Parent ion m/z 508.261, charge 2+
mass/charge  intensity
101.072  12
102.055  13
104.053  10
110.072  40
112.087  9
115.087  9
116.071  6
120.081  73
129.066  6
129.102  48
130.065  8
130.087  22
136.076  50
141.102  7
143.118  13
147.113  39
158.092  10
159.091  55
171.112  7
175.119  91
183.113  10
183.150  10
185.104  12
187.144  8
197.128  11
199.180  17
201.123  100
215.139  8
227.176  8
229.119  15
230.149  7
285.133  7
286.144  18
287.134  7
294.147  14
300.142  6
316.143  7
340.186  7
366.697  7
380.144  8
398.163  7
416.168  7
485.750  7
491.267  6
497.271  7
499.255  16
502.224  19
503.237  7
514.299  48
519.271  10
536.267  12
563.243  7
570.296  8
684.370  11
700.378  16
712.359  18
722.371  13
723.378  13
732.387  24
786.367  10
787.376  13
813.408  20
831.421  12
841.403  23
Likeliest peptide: [+27.9949]-RMWPLER
ID confidence: 85%
PTMs: formylation on the N-terminus
Explained intensity: 36%
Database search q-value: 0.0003
Source protein: NADH dehydrogenase [ubiquinone] 1 beta subcomplex subunit 6 (Ndufb6, Q3UIU2)
Protein positions: 39-45
Species: Mus musculus
Neutral mass: 1014.507 Da
Interpreted peaks:
m/z 102.055: imm E
m/z 104.053: imm M
m/z 112.087: imm R-NH3
m/z 158.092: y(1)-NH3
m/z 159.091: imm W
m/z 175.119: y(1)
m/z 185.104: b(1)
m/z 287.134: y(2)-NH3
m/z 300.142: b(4)^2
m/z 316.143: b(2)
m/z 340.186: internal PLE
m/z 497.271: y(4)-NH3
m/z 499.255: parent-H2O^2
m/z 502.224: b(3)
m/z 514.299: y(4)
m/z 684.370: a(5)
m/z 700.378: y(5)
m/z 712.359: b(5)
m/z 813.408: y(6)-H2O
m/z 831.421: y(6)
m/z 841.403: b(6)

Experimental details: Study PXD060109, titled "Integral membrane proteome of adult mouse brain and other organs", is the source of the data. Species of origin: Mus musculus. Recorded for this sample: genotype: wild type; material: heart; extract: integral membrane fraction (carbonate-extracted); time: adult. The protease here was trypsin.